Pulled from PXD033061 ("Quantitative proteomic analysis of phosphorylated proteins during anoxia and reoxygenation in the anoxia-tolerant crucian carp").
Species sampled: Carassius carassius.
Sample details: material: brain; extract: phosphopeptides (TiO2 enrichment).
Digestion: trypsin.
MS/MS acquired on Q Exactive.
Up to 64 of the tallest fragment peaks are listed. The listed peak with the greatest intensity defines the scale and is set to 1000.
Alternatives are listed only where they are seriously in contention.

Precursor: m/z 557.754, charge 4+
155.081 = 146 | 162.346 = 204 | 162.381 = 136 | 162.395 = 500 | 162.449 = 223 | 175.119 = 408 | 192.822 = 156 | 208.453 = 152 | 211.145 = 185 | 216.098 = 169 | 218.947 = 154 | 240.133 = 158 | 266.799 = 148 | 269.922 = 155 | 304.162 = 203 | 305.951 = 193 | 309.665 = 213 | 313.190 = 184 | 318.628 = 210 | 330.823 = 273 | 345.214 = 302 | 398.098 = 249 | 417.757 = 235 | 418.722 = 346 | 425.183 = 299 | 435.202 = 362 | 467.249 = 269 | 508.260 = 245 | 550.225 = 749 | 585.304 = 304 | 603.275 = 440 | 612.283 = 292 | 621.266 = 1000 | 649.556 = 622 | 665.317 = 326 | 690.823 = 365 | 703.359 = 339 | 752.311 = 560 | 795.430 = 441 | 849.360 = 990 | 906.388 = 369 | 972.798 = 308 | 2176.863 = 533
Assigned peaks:
155.081 int(GP)
175.119 y1
216.098 int(QS)
304.162 y2
425.183 y7^2
435.202 y3
550.225 y4
603.275 b11-H2O^2
612.283 b11^2
621.266 y5
752.311 y6
849.360 y7
906.388 y8
Top hit: KKVGDDSDYQSVGPMADMER
Reliability: 0.90
Molecular formula: C91H146N26O35S2 | Calculated mass: 2226.9885 Da | Matched intensity: 42% | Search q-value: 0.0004 | Protein: Myelin-associated glycoprotein isoform X2 (LOC113072155, A0A6P6MXK2) | Protein positions: 580-599 | Observed mass: 2226.987 Da | Stretches of unproven order: K1-S11